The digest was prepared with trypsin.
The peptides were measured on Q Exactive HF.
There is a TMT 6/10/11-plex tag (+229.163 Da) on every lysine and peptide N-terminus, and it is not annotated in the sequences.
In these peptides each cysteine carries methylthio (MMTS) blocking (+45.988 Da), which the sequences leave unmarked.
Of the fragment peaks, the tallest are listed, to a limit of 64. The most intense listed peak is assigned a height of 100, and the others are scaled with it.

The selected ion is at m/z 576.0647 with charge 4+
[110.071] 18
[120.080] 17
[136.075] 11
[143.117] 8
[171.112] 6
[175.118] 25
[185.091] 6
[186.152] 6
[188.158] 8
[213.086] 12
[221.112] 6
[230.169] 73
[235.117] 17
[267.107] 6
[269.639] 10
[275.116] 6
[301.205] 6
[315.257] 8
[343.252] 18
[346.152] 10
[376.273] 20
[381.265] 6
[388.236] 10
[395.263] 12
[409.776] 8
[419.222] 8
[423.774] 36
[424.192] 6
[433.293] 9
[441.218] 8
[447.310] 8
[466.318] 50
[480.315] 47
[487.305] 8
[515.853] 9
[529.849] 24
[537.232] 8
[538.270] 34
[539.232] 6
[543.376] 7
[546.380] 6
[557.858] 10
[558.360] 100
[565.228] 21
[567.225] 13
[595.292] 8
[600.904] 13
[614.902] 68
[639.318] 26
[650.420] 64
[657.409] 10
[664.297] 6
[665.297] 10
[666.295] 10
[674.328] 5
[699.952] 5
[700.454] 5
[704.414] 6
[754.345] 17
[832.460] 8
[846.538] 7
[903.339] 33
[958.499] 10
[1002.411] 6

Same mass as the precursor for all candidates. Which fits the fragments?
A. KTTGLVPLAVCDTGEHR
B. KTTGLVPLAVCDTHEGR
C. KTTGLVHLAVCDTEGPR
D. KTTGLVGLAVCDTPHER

D = KTTGLVGLAVCDTPHER.

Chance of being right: 99%
Ions assigned: 175.118 -> y(1) | 441.218 -> y(3) | 221.112 -> y(3)^2+ | 538.270 -> y(4) | 269.639 -> y(4)^2+ | 639.318 -> y(5) | 754.345 -> y(6) | 903.339 -> y(7) | 1002.411 -> y(8) | 395.263 -> b(3)^2+ | 846.538 -> b(4) | 423.774 -> b(4)^2+ | 480.315 -> b(5)^2+ | 529.849 -> b(6)^2+ | 558.360 -> b(7)^2+ | 614.902 -> b(8)^2+ | 650.420 -> b(9)^2+ | 699.952 -> b(10)^2+ | 424.192 -> y(3)-NH3 | 143.117 -> internal GL-CO | 171.112 -> internal GL | 235.117 -> internal PH | 267.107 -> internal HE | 110.071 -> Imm-H | 230.169 -> intact tag | 700.454 -> b(10)^2+ M+1